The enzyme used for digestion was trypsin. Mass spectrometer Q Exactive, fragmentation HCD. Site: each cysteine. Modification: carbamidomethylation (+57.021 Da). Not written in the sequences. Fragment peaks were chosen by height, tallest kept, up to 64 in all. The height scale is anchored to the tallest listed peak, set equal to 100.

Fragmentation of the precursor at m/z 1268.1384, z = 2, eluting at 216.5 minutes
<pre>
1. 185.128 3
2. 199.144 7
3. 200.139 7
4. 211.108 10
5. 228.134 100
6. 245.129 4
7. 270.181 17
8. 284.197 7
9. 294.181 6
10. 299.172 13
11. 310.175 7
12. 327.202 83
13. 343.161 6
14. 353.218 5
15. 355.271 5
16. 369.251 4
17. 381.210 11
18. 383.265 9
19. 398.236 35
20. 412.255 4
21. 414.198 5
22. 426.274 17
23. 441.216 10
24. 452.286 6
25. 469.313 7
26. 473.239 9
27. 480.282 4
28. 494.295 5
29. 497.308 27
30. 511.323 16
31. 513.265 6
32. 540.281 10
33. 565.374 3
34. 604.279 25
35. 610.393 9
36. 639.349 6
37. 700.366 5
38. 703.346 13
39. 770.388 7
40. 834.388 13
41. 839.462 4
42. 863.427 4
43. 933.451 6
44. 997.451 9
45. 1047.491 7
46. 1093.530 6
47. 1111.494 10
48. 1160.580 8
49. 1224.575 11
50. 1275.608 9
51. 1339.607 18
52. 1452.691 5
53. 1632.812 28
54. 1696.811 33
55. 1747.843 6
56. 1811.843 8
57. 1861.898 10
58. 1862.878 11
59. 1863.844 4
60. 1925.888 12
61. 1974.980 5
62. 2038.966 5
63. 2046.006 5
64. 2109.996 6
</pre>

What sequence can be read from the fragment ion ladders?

Precursor at m/z 1268.1384 and 2+, hence neutral mass 2534.262 Da.

The y ions, taken from the C-terminus, build up from water plus a proton (19.018):
y2 294.181: +275.163 = maybe F + K; order not shown
y3 441.216: +147.035 = M(+15.99)
y4 604.279: +163.063 = Y
y5 703.346: +99.067 = V
y6 834.388: +131.042 = M
y7 997.451: +163.063 = Y
y8 1111.494: +114.043 = N
y9 1224.575: +113.081 = L/I
y10 1339.607: +115.032 = D
y11 1452.691: +113.084 = L/I
y13 1696.811: +244.120 = maybe F + P, or L/I + M; order not shown
y14 1811.843: +115.032 = D
y15 1925.888: +114.045 = N
y16 2038.966: +113.078 = L/I
y17 2109.996: +71.030 = A
What remains between the final y ion and the whole peptide (MH+)? 425.27 = an open gap

b-ion ladder, read starting at the N-terminus, from a single proton (1.007):
b2 228.134: +227.127 = maybe A + R, or L/I + N, or Q + V; order not shown
b3 327.202: +99.068 = V
b4 426.274: +99.072 = V
b5 497.308: +71.034 = A
b6 610.393: +113.085 = L/I
b8 839.462: +229.069 = maybe D + N; order not shown

Sequence with mass gaps: (227.127 Da)VVALND(244.120 Da)LDLNYMVYM(ox)(275.163 Da). I and L are not distinguished.

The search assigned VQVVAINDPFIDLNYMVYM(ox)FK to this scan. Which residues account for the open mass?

227.127: VQ, 227.127 by calculation
244.120: PF, 244.121 by calculation
275.163: FK, 275.163 by calculation
The whole peptide comes to 2534.259 Da, against 2534.262 measured.

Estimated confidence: near certain, 99%
Ion assignments: 228.13 = b2; 327.20 = b3; 398.24 = int QVVA; 1696.81 = y13; 1632.81 = y13-64; 497.31 = b5; 604.28 = y4; 1339.61 = y10; 426.27 = b4; 270.18 = int VVA; 703.35 = y5; 834.39 = y6; 299.17 = int AIN; 1925.89 = y15; 1224.58 = y9; 441.22 = y3; 540.28 = y4-64; 1111.49 = y8; 211.11 = b2-17; 1275.61 = y10-64; 473.24 = int DPFI; 383.27 = int VVAI; 997.45 = y7; 610.39 = b6; 1811.84 = y14; 1160.58 = y9-64; 199.14 = int VV; 1047.49 = y8-64; 310.18 = b3-17; 284.20 = int VAI; 469.31 = a5; 200.14 = a2; 770.39 = y6-64; 294.18 = y2; 343.16 = int IND; 1747.84 = y14-64; 639.35 = y5-64; 2110.00 = y17; 933.45 = y7-64; 1452.69 = y11; 414.20 = int AIND; 2038.97 = y16; 2046.01 = y17-64; 700.37 = int PFIDLN; 245.13 = int PF; 839.46 = b8; 480.28 = b5-17; 185.13 = int AI